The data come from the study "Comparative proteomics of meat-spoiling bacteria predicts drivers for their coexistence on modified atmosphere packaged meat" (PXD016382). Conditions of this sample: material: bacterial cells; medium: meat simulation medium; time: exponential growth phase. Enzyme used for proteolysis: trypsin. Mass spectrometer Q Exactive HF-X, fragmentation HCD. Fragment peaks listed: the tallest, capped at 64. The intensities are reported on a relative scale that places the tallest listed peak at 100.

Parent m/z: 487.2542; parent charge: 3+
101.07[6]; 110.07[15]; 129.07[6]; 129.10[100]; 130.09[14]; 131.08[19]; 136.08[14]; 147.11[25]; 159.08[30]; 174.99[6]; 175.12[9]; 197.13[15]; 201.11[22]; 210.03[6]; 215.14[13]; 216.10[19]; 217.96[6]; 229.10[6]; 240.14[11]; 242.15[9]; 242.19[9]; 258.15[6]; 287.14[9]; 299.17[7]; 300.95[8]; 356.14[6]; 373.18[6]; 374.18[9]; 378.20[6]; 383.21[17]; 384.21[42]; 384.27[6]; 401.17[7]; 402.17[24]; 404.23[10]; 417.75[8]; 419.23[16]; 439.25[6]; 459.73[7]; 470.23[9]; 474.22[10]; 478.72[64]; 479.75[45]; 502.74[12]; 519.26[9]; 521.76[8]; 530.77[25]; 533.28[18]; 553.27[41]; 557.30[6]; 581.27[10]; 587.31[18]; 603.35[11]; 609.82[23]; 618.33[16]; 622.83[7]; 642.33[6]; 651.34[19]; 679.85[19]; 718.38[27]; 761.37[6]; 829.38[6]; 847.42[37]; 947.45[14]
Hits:
1. TGGAILTQHAEN(-17.03)HK	0.65
Neutral mass: 1458.741 Da
Annotation:
101.07[6] (Imm-Q); 110.07[15] (Imm-H); 129.07[6] (unknown); 129.10[100] (y1-H2O); 130.09[14] (y1-NH3); 131.08[19] (a2); 136.08[14] (unknown); 147.11[25] (y1); 159.08[30] (b2); 174.99[6] (unknown); 175.12[9] (unknown); 197.13[15] (unknown); 201.11[22] (unknown); 210.03[6] (unknown); 215.14[13] (unknown); 216.10[19] (b3); 217.96[6] (unknown); 229.10[6] (unknown); 240.14[11] (unknown); 242.15[9] (int. GAI); 242.19[9] (unknown); 258.15[6] (unknown); 287.14[9] (b4); 299.17[7] (int. GGAI); 300.95[8] (unknown); 356.14[6] (unknown); 373.18[6] (unknown); 374.18[9] (unknown); 378.20[6] (unknown); 383.21[17] (unknown); 384.21[42] (unknown); 384.27[6] (unknown); 401.17[7] (unknown); 402.17[24] (unknown); 404.23[10] (unknown); 417.75[8] (unknown); 419.23[16] (unknown); 439.25[6] (unknown); 459.73[7] (unknown); 470.23[9] (unknown); 474.22[10] (y8^2); 478.72[64] (unknown); 479.75[45] (unknown); 502.74[12] (unknown); 519.26[9] (unknown); 521.76[8] (y9-H2O^2); 530.77[25] (y9^2); 533.28[18] (unknown); 553.27[41] (unknown); 557.30[6] (unknown); 581.27[10] (y5); 587.31[18] (y10^2); 603.35[11] (unknown); 609.82[23] (unknown); 618.33[16] (unknown); 622.83[7] (y11^2); 642.33[6] (y12-H2O^2); 651.34[19] (y12^2); 679.85[19] (y13^2); 718.38[27] (unknown); 761.37[6] (unknown); 829.38[6] (unknown); 847.42[37] (unknown); 947.45[14] (y8)